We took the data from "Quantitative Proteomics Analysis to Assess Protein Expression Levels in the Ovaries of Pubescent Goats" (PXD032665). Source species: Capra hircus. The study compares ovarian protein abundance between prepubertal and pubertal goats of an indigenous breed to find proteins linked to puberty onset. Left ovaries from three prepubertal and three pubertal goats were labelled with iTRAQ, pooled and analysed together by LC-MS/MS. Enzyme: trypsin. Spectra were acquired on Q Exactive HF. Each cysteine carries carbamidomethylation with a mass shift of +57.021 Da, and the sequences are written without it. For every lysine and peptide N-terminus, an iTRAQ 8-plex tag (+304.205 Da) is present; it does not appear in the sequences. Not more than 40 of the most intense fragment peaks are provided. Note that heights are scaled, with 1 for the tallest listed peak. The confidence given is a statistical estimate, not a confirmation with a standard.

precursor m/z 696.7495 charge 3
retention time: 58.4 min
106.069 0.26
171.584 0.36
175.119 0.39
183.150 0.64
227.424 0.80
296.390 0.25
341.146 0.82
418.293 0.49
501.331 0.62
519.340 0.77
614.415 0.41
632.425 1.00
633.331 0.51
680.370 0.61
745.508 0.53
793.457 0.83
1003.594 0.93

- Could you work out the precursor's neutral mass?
  Applying (m/z − 1.00728) × 3 yields 2087.227 Da.

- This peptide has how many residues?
  It has 16 residues.

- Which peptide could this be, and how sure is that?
  LTIIPQDPILFSGTLR
Assignment confidence: 99%

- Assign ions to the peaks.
  y1+	175.119
internal-PQD	341.146
b1+	418.293
b2-H2O+	501.331
b2+	519.340
b3-H2O+	614.415
b3+	632.425
y6+	680.370
b4+	745.508
y7+	793.457
y9+	1003.594

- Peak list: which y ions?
  y1, y6, y7 and y9.

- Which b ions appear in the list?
  b1, b2, b3 and b4.

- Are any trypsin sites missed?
  No missed sites.

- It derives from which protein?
  Multidrug resistance-associated protein 1 (ABCC3, A0A452EPE3), residues 1368 to 1383; number of other genes with the same peptide: 1.